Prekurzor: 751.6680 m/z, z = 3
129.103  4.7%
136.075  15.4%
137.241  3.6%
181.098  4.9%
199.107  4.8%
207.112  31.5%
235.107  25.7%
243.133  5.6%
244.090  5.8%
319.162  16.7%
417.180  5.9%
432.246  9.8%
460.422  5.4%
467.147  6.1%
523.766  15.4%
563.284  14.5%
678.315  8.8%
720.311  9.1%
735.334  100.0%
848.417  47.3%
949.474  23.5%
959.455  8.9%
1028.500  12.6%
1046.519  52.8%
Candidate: AYLENEEEDNPTIGDMIGDK, 0.99
Formula: C94H145N23O39S
Cleavages seen: 10 of 19
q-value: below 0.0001
Protein match: Small ribosomal subunit protein bS1 (rpsA, Q99U14)
Taxon: Staphylococcus aureus
Order not fixed by the main ion series: A1-Y2, L3-E6, E7-N10, G18-K20
Matched peaks: y1-H2O (129.103) | immonium Y (136.075) | int. PT-H2O (181.098) | int. PT (199.107) | a2 (207.112) | b2 (235.107) | int. LE (243.133) | y3 (319.162) | int. IGDM (417.180) | y4 (432.246) | y10++ (523.766) | y5 (563.284) | y6 (678.315) | b6 (720.311) | y7 (735.334) | y8 (848.417) | y9 (949.474) | y10-H2O (1028.500) | y10 (1046.519)

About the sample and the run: Species: Staphylococcus aureus. The digest was prepared with trypsin. Note that the instrument was Orbitrap Fusion Lumos.